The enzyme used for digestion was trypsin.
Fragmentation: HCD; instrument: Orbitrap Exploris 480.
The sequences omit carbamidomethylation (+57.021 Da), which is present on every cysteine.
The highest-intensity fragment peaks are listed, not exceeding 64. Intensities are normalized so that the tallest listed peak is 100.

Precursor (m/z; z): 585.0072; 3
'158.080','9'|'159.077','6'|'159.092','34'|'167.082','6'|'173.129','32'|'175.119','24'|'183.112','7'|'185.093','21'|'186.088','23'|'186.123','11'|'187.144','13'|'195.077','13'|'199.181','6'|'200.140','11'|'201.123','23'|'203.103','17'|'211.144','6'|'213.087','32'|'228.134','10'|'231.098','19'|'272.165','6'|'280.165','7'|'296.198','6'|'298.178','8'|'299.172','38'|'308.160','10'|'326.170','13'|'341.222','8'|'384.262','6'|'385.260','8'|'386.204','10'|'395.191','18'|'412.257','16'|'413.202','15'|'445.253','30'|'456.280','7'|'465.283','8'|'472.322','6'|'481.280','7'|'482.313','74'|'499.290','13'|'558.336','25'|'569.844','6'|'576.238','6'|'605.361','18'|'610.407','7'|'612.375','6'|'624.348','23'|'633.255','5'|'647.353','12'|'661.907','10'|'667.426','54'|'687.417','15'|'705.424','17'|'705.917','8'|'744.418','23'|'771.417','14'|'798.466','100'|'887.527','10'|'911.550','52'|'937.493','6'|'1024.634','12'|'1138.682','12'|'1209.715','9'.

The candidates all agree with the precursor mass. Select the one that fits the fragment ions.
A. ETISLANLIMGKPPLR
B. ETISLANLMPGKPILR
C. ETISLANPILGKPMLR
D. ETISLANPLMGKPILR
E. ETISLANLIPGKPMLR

Which one? A, ETISLANLIMGKPPLR. Matched b and y ions per candidate: 16 for A, 11 for B, 9 for C, 9 for D and 12 for E.

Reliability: very strong
Labelled peaks: y1 at 175.119, y3 at 385.260, y4 at 482.313, y5 at 610.407, y6 at 667.426, y7 at 798.466, y8 at 911.550, y8(2+) at 456.280, y9 at 1024.634, y10 at 1138.682, y10(2+) at 569.844, y11 at 1209.715, y11(2+) at 605.361, y12(2+) at 661.907, y13(2+) at 705.424, b2 at 231.098, y4-NH3 at 465.283, b2-H2O at 213.087, b3-H2O at 326.170, b4-H2O at 413.202, a2 at 203.103, int. IS-CO at 173.129, int. IS-H2O at 183.112, int. AN at 186.088, int. GK at 186.123, int. NL-CO at 200.140, int. IS at 201.123, int. PL at 211.144, int. NL at 228.134, int. LAN at 299.172, int. NLI at 341.222, int. SLAN at 386.204, int. LANL at 412.257